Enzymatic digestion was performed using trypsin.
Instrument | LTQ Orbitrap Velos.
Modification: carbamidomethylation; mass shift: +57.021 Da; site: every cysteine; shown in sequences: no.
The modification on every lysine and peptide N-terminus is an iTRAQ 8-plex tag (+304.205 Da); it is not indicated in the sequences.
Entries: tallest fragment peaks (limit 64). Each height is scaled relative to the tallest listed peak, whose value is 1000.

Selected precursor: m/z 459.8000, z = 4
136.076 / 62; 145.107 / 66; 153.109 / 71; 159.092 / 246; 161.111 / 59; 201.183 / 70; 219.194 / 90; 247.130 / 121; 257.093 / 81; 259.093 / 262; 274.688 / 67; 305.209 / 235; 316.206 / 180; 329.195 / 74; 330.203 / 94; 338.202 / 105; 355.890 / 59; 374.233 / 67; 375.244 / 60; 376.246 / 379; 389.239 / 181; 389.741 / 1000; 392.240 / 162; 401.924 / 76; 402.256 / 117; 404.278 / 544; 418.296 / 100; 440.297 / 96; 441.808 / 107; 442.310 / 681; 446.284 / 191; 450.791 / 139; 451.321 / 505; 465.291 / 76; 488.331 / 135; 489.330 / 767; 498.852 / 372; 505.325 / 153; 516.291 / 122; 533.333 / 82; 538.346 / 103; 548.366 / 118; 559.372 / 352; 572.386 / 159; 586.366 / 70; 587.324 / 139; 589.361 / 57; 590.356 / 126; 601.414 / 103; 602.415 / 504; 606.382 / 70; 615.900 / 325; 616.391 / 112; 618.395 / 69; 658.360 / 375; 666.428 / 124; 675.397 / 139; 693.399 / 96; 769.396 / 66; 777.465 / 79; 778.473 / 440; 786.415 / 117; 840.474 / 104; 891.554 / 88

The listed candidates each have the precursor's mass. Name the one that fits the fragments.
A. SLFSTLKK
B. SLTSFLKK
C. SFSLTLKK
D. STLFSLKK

Answer B: SLTSFLKK. Matched b and y ion counts: 7 for A, 11 for B, 6 for C and 7 for D.

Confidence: confident
Identified fragments: whole tag at 305.209, b1 at 392.240, y2(2+) at 442.310, y1 at 451.321, y3(2+) at 498.852, b2 at 505.325, y4(2+) at 572.386, b3 at 606.382, y5(2+) at 615.900, y6(2+) at 666.428, b4-H2O at 675.397, b4 at 693.399, b5 at 840.474